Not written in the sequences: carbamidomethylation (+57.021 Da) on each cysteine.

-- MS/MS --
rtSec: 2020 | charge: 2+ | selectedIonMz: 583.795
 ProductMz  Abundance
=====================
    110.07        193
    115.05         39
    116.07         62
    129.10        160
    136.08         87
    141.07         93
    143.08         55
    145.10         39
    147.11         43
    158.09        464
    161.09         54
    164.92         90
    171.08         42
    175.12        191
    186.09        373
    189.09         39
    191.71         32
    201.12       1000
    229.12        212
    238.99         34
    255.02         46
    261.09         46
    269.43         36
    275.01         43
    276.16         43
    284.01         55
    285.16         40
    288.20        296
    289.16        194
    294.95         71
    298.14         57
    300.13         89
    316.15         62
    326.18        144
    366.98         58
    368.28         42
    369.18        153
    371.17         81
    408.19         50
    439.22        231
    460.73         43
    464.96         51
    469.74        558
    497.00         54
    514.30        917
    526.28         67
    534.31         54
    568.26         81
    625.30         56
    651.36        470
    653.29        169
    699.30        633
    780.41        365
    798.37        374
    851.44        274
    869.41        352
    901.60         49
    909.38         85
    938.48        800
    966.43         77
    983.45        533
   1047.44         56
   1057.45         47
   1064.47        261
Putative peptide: DISAQ(deam)HPELR
Chance of being right: 0.99
Chemical formula: C49H79N15O18
Calculated monoisotopic mass: 1165.5728 Da
Explained intensity: 56%
Bonds covered: 8 of 9
Protein match: Secernin-2 (SCRN2, Q96FV2)
Protein's organism: Homo sapiens
Precursor neutral mass: 1165.575 Da
Residues whose order the peaks leave open: P7-E8
Explained peaks:
- immonium H, 110.07
- y1-NH3, 158.09
- y1, 175.12
- a2, 201.12
- b2, 229.12
- y2, 288.20
- b3-H2O, 298.14
- b3, 316.15
- y5²⁺, 326.18
- b4-H2O, 369.18
- y8-H2O²⁺, 460.73
- y8²⁺, 469.74
- y4, 514.30
- y9²⁺, 526.28
- y5, 651.36
- b6, 653.29
- y6, 780.41
- y7, 851.44
- y8, 938.48

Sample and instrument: organism=Homo sapiens. Tandem mass spectra were obtained by HCD.